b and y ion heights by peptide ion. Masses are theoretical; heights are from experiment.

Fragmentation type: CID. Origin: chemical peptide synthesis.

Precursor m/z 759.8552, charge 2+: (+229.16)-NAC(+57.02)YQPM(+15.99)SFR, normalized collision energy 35
<pre>
322.187(4%) (y2)
344.213(20%) (b1)
409.219(7%) (y3)
415.250(13%) (b2)
552.734(1%) (y8^2)
575.281(20%) (b3)
588.252(1%) (y9^2)
653.308(25%) (y5)
738.344(45%) (b4)
781.366(6%) (y6)
866.403(100%) (b5)
944.429(10%) (y7)
963.456(2%) (b6)
1104.460(10%) (y8)
1110.491(5%) (b7)
1175.497(11%) (y9)
1197.523(4%) (b8)
1344.591(6%) (b9)
</pre>

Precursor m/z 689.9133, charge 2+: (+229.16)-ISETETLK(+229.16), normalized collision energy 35
<pre>
343.254(31%) (b1)
376.276(39%) (y1)
430.286(13%) (b2)
489.360(16%) (y2)
559.329(33%) (b3)
590.407(43%) (y3)
660.377(14%) (b4)
719.450(18%) (y4)
789.419(37%) (b5)
820.498(43%) (y5)
890.467(21%) (b6)
949.540(17%) (y6)
1003.551(24%) (b7)
1036.572(100%) (y7)
</pre>

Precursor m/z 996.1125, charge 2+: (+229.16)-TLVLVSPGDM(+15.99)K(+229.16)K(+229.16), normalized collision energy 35
<pre>
331.218(7%) (b1)
444.302(27%) (b2)
543.370(73%) (b3)
618.855(7%) (y7^2)
656.454(87%) (b4)
755.523(100%) (b5)
842.555(73%) (b6)
880.569(40%) (y3)
1111.656(47%) (b9)
1149.670(60%) (y6)
1236.702(67%) (y7)
1335.771(20%) (y8)
1448.855(20%) (y9)
</pre>

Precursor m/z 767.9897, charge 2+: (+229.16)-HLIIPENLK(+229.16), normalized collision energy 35
<pre>
367.229(18%) (b1)
376.276(13%) (y1)
480.313(27%) (b2)
489.360(7%) (y2)
593.397(47%) (b3)
603.403(9%) (y3)
706.481(62%) (b4)
732.445(2%) (y4)
829.498(100%) (y5)
932.577(4%) (b6)
942.582(36%) (y6)
1046.620(3%) (b7)
1055.666(27%) (y7)
1159.704(5%) (b8)
1168.750(18%) (y8)
</pre>

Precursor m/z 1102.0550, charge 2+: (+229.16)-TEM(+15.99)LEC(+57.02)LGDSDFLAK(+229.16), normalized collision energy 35
<pre>
331.218(3%) (b1)
376.276(18%) (y1)
447.313(18%) (y2)
460.260(15%) (b2)
560.397(10%) (y3)
607.296(5%) (b3)
707.465(78%) (y4)
720.380(5%) (b4)
822.492(6%) (y5)
849.423(19%) (b5)
909.524(100%) (y6)
1009.453(12%) (b6)
1024.551(28%) (y7)
1081.573(38%) (y8)
1122.537(11%) (b7)
1179.559(5%) (b8)
1194.657(17%) (y9)
1294.586(48%) (b9)
1354.687(28%) (y10)
1381.618(3%) (b10)
1483.730(14%) (y11)
1496.645(33%) (b11)
1596.814(8%) (y12)
1643.713(4%) (b12)
1743.849(5%) (y13)
1756.797(7%) (b13)
1827.834(9%) (b14)
1872.892(2%) (y14)
</pre>

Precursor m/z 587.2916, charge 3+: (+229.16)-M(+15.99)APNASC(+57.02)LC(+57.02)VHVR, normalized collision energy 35
<pre>
274.187(17%) (y2)
377.206(17%) (b1)
392.218(17%) (y6^2)
411.246(33%) (y3)
448.243(33%) (b2)
472.234(33%) (y7^2)
510.315(50%) (y4)
515.750(50%) (y8^2)
551.268(67%) (y9^2)
659.338(33%) (b4)
670.345(100%) (y5)
692.335(17%) (y12^2)
730.376(67%) (b5)
743.844(50%) (b11^2)
783.429(50%) (y6)
793.378(50%) (b12^2)
817.408(33%) (b6)
943.460(50%) (y7)
</pre>

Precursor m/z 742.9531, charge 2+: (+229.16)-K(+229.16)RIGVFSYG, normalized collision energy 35
<pre>
239.103(4%) (y2)
326.135(1%) (y3)
457.321(17%) (b4^2)
473.203(3%) (y4)
506.855(41%) (b5^2)
572.271(56%) (y5)
580.389(41%) (b6^2)
587.428(23%) (b1)
623.905(59%) (b7^2)
629.293(10%) (y6)
705.437(100%) (b8^2)
743.529(3%) (b2)
856.613(4%) (b3)
898.478(23%) (y8)
913.635(3%) (b4)
1012.703(7%) (b5)
1159.772(6%) (b6)
1246.804(3%) (b7)
</pre>

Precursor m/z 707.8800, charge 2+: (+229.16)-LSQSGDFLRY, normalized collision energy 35
<pre>
338.182(1%) (y2)
343.254(10%) (b1)
430.286(5%) (b2)
451.266(1%) (y3)
558.345(8%) (b3)
598.335(82%) (y4)
617.343(36%) (b9^2)
645.377(5%) (b4)
770.383(4%) (y6)
817.425(100%) (b6)
857.415(6%) (y7)
964.494(17%) (b7)
985.474(4%) (y8)
1072.506(22%) (y9)
1077.578(10%) (b8)
</pre>

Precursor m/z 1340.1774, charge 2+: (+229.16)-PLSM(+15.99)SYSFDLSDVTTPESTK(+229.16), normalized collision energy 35
<pre>
527.339(7%) (b3)
564.355(27%) (y3)
790.451(100%) (y5)
891.498(27%) (y6)
992.546(27%) (y7)
1011.502(7%) (b7)
1077.011(7%) (y17^2)
1091.615(47%) (y8)
1206.641(13%) (y9)
1273.597(27%) (b9)
1293.674(33%) (y10)
1386.681(7%) (b10)
1406.758(33%) (y11)
1521.785(7%) (y12)
1588.740(20%) (b12)
1687.809(7%) (b13)
</pre>

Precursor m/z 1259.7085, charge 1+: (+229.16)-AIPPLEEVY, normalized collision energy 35
<pre>
414.291(9%) (b2)
721.481(3%) (b5)
749.372(2%) (y6)
846.424(100%) (y7)
850.524(10%) (b6)
959.508(8%) (y8)
979.566(18%) (b7)
1078.635(34%) (b8)
</pre>

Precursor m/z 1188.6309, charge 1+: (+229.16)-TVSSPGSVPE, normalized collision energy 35
<pre>
430.286(13%) (b2)
431.214(5%) (y4)
488.235(1%) (y5)
517.318(16%) (b3)
585.288(4%) (y6)
604.350(34%) (b4)
672.320(1%) (y7)
758.425(5%) (b6)
759.352(10%) (y8)
845.457(37%) (b7)
944.525(100%) (b8)
</pre>

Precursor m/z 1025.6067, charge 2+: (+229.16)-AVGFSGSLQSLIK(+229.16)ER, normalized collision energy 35
<pre>
301.207(29%) (b1)
304.162(3%) (y2)
400.276(52%) (b2)
457.297(52%) (b3)
551.843(1%) (y7^2)
604.366(53%) (b4)
608.385(3%) (y8^2)
651.901(4%) (y9^2)
661.419(54%) (y3)
680.411(6%) (y10^2)
691.398(49%) (b5)
723.927(15%) (y11^2)
748.419(37%) (b6)
774.503(37%) (y4)
797.462(16%) (y12^2)
825.972(27%) (y13^2)
835.451(42%) (b7)
874.030(13%) (b13^2)
875.507(51%) (y14^2)
887.588(26%) (y5)
938.551(93%) (b14^2)
948.535(100%) (b8)
974.620(65%) (y6)
1076.594(42%) (b9)
1102.678(38%) (y7)
1163.626(17%) (b10)
1215.762(27%) (y8)
1276.710(18%) (b11)
1302.794(47%) (y9)
1359.816(65%) (y10)
1389.794(32%) (b12)
1446.848(80%) (y11)
1593.916(23%) (y12)
1650.938(77%) (y13)
1747.052(8%) (b13)
1750.006(43%) (y14)
1876.094(37%) (b14)
</pre>